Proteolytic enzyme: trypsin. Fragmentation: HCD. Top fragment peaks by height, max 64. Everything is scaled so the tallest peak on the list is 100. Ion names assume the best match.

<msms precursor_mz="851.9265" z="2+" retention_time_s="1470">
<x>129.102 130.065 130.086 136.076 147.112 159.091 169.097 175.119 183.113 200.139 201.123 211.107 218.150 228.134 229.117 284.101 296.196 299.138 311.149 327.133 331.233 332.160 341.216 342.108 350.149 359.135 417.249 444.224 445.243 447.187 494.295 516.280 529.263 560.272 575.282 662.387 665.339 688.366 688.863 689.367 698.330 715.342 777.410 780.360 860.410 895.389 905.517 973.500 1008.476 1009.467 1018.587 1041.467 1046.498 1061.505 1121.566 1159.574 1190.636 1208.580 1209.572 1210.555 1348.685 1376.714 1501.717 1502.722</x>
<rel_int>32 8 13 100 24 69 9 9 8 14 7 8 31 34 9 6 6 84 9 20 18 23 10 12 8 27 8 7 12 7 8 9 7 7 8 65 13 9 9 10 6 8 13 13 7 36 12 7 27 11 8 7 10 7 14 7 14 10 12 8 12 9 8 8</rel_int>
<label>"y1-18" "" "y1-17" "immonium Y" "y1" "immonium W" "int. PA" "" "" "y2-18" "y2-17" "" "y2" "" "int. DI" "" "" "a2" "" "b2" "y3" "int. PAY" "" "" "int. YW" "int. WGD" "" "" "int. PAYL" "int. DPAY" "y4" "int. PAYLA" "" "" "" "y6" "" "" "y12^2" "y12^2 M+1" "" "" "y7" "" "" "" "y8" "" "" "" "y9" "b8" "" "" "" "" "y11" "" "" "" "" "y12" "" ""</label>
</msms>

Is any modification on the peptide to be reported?
Negative.

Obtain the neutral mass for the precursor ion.
The calculation (m/z − 1.00728) × 2 returns 1701.838 Da.

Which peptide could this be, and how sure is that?
YYWGDIKDPAYLAK - 0.99

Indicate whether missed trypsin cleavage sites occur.
1 found, after K7.

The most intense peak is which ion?
You are looking at immonium Y at m/z 136.076, which corresponds to the immonium ion of tyrosine.

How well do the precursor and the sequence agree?
Theory gives m/z 851.9274; the error is then -1.1 ppm.

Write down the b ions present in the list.
b2 and b8.